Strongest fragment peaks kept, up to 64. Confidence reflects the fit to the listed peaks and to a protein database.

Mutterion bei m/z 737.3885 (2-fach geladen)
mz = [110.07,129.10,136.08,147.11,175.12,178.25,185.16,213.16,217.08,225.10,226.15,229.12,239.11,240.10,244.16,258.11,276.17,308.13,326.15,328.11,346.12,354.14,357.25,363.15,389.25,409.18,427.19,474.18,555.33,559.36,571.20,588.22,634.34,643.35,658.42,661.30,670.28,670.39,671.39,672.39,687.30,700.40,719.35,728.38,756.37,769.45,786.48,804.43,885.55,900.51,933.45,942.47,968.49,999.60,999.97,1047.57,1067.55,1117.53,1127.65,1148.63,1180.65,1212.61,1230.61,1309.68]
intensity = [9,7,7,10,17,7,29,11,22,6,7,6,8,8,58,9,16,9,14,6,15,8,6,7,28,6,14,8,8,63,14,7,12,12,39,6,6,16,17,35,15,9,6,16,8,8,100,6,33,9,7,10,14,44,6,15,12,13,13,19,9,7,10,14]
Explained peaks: y1 (147.11); y2 (244.16); y3 (357.25); y7 (700.40); y9 (900.51); y10 (1047.57); y11 (1148.63); y12^2+ (643.35); b3 (326.15); b4 (427.19); b6 (661.30); b11 (1117.53); b12 (1230.61); y1-H2O (129.10); y2-H2O (226.15); y12-H2O^2+ (634.34); b3-H2O (308.13); b4-H2O (409.18); b7-H2O (756.37); b12-H2O (1212.61); p-H2O^2+ (728.38); immonium H (110.07)
Plausible peptides:
1) TSHTFSIGSQALPK [99%]
Modified residues: none
Molecular formula: C65H104N18O21
Share of listed intensity explained: 28%
Backbone bonds with an ion: 9 of 13
Measured neutral mass: 1472.762 Da
Order not fixed by the main ion series: T1-S2, G8-A11

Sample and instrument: Sample conditions: organism: Saccharomyces cerevisiae. Proteins were proteolysed with trypsin. Fragmentation | HCD.